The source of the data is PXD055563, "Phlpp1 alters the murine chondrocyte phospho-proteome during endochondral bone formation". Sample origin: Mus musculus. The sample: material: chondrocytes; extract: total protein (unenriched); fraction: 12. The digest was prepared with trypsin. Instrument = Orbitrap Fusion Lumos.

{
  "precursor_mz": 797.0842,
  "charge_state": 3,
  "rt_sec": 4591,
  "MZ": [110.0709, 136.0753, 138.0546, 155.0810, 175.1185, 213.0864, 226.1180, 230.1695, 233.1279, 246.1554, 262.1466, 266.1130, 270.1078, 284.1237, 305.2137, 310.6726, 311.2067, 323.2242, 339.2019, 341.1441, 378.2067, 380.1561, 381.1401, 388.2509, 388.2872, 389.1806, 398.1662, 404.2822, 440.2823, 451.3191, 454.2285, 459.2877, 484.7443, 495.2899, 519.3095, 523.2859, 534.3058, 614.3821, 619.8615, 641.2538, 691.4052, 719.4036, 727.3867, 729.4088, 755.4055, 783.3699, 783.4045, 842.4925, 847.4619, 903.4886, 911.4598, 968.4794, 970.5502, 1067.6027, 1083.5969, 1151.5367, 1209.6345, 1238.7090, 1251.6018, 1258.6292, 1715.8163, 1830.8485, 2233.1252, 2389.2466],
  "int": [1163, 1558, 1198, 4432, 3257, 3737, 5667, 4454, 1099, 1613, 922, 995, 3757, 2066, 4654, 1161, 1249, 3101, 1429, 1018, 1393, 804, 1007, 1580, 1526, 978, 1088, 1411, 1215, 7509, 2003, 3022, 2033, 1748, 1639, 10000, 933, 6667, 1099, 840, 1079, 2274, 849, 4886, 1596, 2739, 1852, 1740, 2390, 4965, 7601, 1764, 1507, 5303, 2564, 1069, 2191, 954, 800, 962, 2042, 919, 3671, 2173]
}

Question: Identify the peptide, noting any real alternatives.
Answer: [+304.2071]-M[+15.9949]APYQGPDAAPGALDYK[+304.2071] - 99%

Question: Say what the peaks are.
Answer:
  451.3191 y1
  614.3821 y2
  729.4088 y3
  842.4925 y4
  970.5502 y6
  1067.6027 y7
  534.3058 y7++
  523.2859 b2
  783.4045 b4
  911.4598 b5
  968.4794 b6
  1251.6018 b9
  459.2877 b2-CH4SO
  719.4036 b4-CH4SO
  847.4619 b5-CH4SO
  1258.6292 b10-CH4SO
  495.2899 a2
  755.4055 a4
  226.1180 int APG
  270.1078 int GPD
  284.1237 int PDA
  339.2019 int PGAL
  341.1441 int GPDA
  389.1806 int PYQ
  398.1662 int QGPD
  454.2285 int PGALD
  136.0753 Imm-Y
  305.2137 whole tag

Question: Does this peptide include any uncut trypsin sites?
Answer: The peptide contains none.

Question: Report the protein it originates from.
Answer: Alpha-actinin-4 (Actn4, P57780), residues 884 to 900.

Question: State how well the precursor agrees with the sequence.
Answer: A theoretical m/z of 797.0833 puts the error at +1.1 ppm.